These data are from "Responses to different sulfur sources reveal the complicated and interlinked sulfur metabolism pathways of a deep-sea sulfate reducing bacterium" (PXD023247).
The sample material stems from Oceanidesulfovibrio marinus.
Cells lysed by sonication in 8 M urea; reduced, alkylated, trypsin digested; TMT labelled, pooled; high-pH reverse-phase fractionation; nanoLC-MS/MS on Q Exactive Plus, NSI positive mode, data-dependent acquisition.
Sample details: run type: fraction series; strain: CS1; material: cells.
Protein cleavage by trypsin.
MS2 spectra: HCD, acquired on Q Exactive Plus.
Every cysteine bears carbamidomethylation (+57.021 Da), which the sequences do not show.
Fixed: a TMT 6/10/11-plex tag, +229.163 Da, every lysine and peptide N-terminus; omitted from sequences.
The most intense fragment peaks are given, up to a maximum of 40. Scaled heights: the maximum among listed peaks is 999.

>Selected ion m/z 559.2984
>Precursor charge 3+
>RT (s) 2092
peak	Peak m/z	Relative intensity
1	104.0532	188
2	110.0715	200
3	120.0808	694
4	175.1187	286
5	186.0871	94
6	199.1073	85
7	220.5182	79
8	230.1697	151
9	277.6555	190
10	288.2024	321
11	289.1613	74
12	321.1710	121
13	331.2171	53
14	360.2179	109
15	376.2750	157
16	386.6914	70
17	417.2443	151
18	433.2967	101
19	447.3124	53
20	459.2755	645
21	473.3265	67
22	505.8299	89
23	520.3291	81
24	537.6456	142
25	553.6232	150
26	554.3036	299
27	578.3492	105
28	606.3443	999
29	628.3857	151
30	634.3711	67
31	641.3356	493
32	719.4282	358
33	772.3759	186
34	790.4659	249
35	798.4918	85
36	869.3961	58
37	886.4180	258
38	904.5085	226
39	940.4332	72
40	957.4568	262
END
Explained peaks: 606.34 b3, 120.08 imm. F, 459.28 b2, 641.34 y5, 719.43 b4, 288.20 y2, 554.30 y4, 175.12 y1, 957.46 y8, 886.42 y7, 790.47 b5, 904.51 b6, 110.07 imm. H, 277.66 y4^2+, 104.05 imm. M, 772.38 y6, 230.17 intact tag, 417.24 y3, 553.62 precursor-17^3+, 321.17 y5^2+, 578.35 a3, 186.09 internal AN, 940.43 y8-17, 386.69 y6^2+, 869.40 y7-17, 331.22 b1
Possible peptides:
1) TQFLANMSHEIR (very high, 99%)
Chemical formula: C70[13C]4H119N20[15N]O21S; Cleavages seen: 11 of 11; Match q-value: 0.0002; Species: Oceanidesulfovibrio marinus; Observed mass: 1674.873 Da; Order taken from the database: none